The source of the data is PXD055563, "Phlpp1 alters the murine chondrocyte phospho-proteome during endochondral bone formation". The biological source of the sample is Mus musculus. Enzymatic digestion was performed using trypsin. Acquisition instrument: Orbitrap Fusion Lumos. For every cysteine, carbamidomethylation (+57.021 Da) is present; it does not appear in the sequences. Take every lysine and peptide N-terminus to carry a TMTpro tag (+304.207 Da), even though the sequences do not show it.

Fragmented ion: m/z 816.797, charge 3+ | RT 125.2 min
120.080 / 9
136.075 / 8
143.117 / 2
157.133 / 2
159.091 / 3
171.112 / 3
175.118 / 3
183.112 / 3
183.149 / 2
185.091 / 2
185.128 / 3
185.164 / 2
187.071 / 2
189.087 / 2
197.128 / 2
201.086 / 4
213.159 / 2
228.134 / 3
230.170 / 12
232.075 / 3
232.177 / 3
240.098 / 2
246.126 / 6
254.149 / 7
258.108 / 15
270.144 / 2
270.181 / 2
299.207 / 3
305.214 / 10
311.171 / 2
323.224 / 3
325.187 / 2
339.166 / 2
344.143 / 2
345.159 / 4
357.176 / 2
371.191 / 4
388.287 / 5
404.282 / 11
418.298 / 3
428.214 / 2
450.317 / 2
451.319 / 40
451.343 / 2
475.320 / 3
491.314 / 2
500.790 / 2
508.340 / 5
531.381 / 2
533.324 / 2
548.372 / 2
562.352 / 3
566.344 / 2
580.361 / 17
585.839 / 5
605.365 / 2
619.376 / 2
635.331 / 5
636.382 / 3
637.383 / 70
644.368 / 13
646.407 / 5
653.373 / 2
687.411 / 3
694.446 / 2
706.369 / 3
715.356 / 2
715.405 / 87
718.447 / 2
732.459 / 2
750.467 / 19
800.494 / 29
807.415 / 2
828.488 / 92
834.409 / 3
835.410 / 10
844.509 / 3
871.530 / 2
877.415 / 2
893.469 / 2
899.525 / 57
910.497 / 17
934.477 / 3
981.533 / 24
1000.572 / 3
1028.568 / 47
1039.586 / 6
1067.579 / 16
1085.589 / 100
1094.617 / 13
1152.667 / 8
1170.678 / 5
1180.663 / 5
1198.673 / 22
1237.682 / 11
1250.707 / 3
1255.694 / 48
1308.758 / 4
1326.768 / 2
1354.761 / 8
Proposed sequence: VSH[Oxidation]ALAEGLGVIACIGEK
Certainty: high
Modifications: oxidation on H3
Theoretical neutral mass: 2447.3703 Da
Explained intensity: 83%
Cleavages seen: 17 of 17
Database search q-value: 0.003
Protein: Triosephosphate isomerase (Tpi1, P17751)
Position in protein: 114-131
Protein's organism: Mus musculus
Neutral mass: 2447.369 Da
Order not shown by the fragments: none
Peak identities:
ion	m/z
b8	1085.589
b5	828.488
b4	715.405
y3	637.383
b6	899.525
b10	1255.694
b7	1028.568
y1	451.319
a5	800.494
y6	981.533
b9	1198.673
y4	750.467
y5	910.497
y2	580.361
b8-H2O	1067.579
int AEG	258.108
b3	644.368
y7	1094.617
b10-H2O	1237.682
b1	404.282
tag ion	305.214
b11	1354.761
a9	1170.678
b9-H2O	1180.663
int AE	201.086
int IAC	345.159
int LAEG	371.191
int AL	185.128
a4	687.411
a7	1000.572
int GLG	228.134
int AC	232.075
y9	1250.707
y2-H2O	562.352
int GL	171.112
a11	1326.768
int GL-CO	143.117
int EGLG	357.176
int LGV	270.181
b2	491.314
y4-H2O	732.459
a6	871.530
int VI	213.159
int EG	187.071
y3-H2O	619.376
int AEG-H2O	240.098
y5-NH3	893.469
int VI-CO	185.164
int AL-CO	157.133